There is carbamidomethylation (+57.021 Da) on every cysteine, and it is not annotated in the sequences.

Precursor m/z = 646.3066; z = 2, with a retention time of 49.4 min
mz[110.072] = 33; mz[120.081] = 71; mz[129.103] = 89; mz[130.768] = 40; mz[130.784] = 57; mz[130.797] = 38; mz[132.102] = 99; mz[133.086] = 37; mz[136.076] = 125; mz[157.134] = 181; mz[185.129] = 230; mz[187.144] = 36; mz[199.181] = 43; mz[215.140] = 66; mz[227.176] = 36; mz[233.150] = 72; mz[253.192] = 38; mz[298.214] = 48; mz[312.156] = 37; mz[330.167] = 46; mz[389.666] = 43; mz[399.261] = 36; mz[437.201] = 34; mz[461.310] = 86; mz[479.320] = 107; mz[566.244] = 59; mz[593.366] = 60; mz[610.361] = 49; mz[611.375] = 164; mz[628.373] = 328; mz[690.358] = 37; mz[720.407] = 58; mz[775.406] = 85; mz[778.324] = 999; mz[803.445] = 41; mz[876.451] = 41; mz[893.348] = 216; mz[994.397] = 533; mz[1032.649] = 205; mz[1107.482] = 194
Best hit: ALITDPDEMRM
Estimated confidence: almost certain, 99%
Modifications: none | Formula: C53H90N14O19S2 | Monoisotopic mass: 1290.5948 Da | Mass error: +3.0 ppm | Cleavages seen: 6 of 10 | Protein: Protein fem-1 homolog A (FEM1A, Q9BSK4) | Location: 362-372 | Protein's organism: Homo sapiens | Precursor neutral mass: 1290.599 Da
Ions assigned:
157.134 → a2
185.129 → b2
187.144 → int IT-CO
199.181 → int LI-CO
215.140 → int IT
227.176 → int LI
298.214 → b3
312.156 → int ITD-H2O
330.167 → int ITD
389.666 → y6(2+)
399.261 → b4
437.201 → y3
566.244 → y4
778.324 → y6
893.348 → y7
994.397 → y8
1107.482 → y9

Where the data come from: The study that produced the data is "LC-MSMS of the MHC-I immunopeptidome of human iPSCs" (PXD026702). Sample species: Homo sapiens. The study profiles MHC class I-presented peptides of human induced pluripotent stem cells to find pluripotency-associated peptides that could serve as shared tumor-specific antigens. Three iPSC lines were analysed either untreated or after interferon gamma treatment to raise MHC-I levels, each in two technical injections. Sample details: strain: hiPSC22; material: cells; treatment: interferon gamma; dose: 40 ng/mL; time: 72 hours; extract: MHC class I immunoprecipitation (W6/32). The analysis was done without digesting the sample with a protease. The experiment used Q Exactive HF as its mass spectrometer.